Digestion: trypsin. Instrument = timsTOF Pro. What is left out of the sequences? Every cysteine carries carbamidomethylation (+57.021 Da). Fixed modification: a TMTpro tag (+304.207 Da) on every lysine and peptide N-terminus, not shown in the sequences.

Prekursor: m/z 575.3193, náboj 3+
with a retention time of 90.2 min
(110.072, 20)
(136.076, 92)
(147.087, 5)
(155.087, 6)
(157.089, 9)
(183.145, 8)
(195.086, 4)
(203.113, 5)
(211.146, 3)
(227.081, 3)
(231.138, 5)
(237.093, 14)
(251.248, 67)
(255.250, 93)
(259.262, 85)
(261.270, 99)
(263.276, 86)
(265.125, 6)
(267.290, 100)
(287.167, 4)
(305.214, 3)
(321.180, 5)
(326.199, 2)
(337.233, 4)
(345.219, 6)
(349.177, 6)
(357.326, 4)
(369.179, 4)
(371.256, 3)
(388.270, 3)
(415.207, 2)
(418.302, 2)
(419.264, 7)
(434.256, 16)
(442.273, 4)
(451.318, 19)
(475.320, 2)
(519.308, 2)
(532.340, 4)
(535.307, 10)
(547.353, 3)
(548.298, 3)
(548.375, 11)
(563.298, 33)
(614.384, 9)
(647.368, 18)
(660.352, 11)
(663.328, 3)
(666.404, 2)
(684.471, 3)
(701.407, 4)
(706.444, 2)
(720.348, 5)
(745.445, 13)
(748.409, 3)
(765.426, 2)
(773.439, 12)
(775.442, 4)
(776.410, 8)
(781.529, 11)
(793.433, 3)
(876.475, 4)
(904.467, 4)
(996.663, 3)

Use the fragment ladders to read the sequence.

Precursor m/z 575.3193, charge 3+, neutral mass 1722.936 Da.

Start at 19.018 (water plus a proton) and follow the y series from the C-terminus:
y1 451.318: +432.300 = K(+304.21)
y2 614.384: +163.066 = Y
y3 701.407: +87.023 = S
How far from the last y ion to MH+? 1022.54 = an open gap

b series | from N-terminus | start H+ (1.007):
b1 434.256: +433.249 = E with the terminal +304.21
b2 563.298: +129.042 = E
b3 660.352: +97.054 = P
b4 773.439: +113.087 = L/I

Joining the ladders at b 773.439 and y 701.407: 250.10 = a mass that would fit S + Y

The steps fix EEPL[250.10 Da]SYK, where a mass stands for residues that they leave open. L = Leu or Ile.

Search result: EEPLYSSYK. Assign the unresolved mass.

YS accounts for the 250.10 gap (calc. 250.095).
Whole peptide: calculated 1722.933 Da, measured 1722.936.

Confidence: high
Interpreted peaks: {"136.076": "Y immonium", "305.214": "intact tag", "434.256": "b1", "451.318": "y1", "535.307": "a2", "563.298": "b2", "614.384": "y2", "660.352": "b3", "701.407": "y3", "745.445": "a4", "773.439": "b4"}
Probable co-eluting peptide: NLDEQLSAPK, charge 3, m/z 575.00; its peaks: b2 532.340, y2 548.375, b3 647.368, y4 706.444, b4 776.410, b5 904.467